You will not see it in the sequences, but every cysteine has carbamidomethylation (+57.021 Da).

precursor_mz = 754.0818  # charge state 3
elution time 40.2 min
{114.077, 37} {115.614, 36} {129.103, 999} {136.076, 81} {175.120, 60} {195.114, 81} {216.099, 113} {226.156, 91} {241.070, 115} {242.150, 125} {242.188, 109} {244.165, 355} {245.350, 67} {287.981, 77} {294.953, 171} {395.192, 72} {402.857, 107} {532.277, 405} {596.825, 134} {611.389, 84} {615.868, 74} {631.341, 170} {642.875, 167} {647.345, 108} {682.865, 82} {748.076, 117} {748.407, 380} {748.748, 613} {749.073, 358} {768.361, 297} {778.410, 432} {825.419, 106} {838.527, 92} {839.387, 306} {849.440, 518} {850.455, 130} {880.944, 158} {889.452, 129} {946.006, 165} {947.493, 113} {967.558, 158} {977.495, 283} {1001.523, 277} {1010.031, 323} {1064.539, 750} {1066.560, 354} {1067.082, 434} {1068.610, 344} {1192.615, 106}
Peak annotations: y2 +PK at 244.165, y5 +SNS at 532.277, y6 +V at 631.341, y7 +F at 778.410, y8 +A at 849.440, y9 +Q at 977.495, y10 +S at 1064.539, y11 +K at 1192.615, y11²⁺ at 596.825, y12²⁺ +T at 647.345, y15²⁺ +LNE at 825.419, y16²⁺ +Q at 889.452, y17²⁺ +L at 946.006, y18²⁺ +Q at 1010.031, y19²⁺ +L at 1066.560, b2 +KL at 242.188, b5 +QLQ at 611.389, b7 +LN at 838.527, b8 +E at 967.558, b9 +T at 1068.610, y1-H2O at 129.103, y2-H2O at 226.156, y16-NH3²⁺ at 880.944, y18-NH3²⁺ at 1001.523, p-H2O³⁺ at 748.076, p-NH3³⁺ at 748.407, internal-SQ at 216.099, internal-LQ at 242.150
Possible peptides:
#1 KLQLQLNETKSQAFVSNSPK [near certain, 99%]
Mods: none | Formula: C99H166N28O32 | Monoisotopic mass: 2259.2223 Da | Mass error: +0.6 ppm | Cleavages seen: 15 of 19 | Source protein: Inactive phospholipase D5 (PLD5, Q8N7P1) | Organism: Homo sapiens | Measured neutral mass: 2259.224 Da | Order not fixed by the main ion series: L6-N7, S16-S18, P19-K20

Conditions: The sample was sourced from Homo sapiens. Proteins were proteolysed with trypsin. Acquired with HCD fragmentation.